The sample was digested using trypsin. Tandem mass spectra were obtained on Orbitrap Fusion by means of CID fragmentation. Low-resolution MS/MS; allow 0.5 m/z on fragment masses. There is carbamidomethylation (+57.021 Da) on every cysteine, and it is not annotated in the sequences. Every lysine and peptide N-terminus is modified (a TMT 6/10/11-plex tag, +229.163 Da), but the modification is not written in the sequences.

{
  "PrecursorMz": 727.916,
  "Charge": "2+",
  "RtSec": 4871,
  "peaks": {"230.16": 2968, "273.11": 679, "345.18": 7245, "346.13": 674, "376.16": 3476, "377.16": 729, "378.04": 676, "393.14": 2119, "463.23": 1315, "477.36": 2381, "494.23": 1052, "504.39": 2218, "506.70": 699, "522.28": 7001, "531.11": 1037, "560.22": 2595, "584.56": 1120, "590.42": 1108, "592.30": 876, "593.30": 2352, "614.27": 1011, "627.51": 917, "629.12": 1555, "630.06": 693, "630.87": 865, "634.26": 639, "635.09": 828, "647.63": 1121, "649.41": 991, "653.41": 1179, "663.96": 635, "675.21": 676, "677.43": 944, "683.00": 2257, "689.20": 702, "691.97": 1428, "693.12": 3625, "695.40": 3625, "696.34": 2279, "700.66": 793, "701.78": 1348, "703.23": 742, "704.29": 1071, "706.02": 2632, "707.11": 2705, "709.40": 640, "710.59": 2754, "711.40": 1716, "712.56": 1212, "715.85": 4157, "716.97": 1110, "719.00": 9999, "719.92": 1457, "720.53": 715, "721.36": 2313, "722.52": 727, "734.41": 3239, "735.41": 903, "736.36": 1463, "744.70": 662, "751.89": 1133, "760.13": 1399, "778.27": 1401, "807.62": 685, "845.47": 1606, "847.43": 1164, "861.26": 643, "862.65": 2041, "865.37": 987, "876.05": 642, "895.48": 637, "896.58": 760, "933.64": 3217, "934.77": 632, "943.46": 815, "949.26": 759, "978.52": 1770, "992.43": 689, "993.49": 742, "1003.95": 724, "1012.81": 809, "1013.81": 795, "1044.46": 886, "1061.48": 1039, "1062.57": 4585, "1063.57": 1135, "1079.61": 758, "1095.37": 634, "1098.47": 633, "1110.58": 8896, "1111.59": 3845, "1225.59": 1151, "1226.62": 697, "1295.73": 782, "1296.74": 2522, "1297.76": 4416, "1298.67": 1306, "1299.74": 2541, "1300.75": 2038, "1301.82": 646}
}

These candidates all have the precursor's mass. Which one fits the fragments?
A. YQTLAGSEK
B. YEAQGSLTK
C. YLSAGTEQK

Option B: YEAQGSLTK.

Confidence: confident
Marked peaks:
376.16: y1
377.16: y1 13C
393.14: b1
477.36: y2
494.23: a2
522.28: b2
590.42: y3
593.30: b3
677.43: y4
704.29: b4-NH3
719.00: prec-H2O++
721.36: b4
722.52: b4 13C
734.41: y5
735.41: y5 13C
778.27: b5
845.47: y6-NH3
847.43: b6-H2O
862.65: y6
865.37: b6
933.64: y7
934.77: y7 13C
978.52: b7
1061.48: b8-H2O
1062.57: y8
1063.57: y8 13C
1079.61: b8